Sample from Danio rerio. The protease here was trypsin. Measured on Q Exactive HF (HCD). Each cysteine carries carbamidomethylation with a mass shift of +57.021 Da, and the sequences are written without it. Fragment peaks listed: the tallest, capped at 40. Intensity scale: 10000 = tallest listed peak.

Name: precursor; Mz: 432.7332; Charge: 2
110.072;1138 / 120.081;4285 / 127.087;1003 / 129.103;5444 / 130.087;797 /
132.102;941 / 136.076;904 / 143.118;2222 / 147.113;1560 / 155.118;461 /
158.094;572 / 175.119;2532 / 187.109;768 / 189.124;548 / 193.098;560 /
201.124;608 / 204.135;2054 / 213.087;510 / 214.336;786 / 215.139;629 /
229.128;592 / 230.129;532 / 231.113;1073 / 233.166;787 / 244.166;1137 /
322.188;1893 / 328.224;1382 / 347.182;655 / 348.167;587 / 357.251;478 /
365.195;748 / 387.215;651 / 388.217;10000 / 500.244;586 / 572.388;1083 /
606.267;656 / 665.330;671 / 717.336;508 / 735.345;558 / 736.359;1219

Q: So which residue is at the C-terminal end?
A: Arginine, written R.

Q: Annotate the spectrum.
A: [(175.119, "y1"), (322.188, "y2"), (665.330, "y5"), (736.359, "y6"), (158.094, "y1-NH3"), (120.081, "immonium F")]

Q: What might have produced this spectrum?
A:
  KAIDDFR [0.98]

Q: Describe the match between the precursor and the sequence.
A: Error in ppm: +2.0 (calculated m/z 432.7323).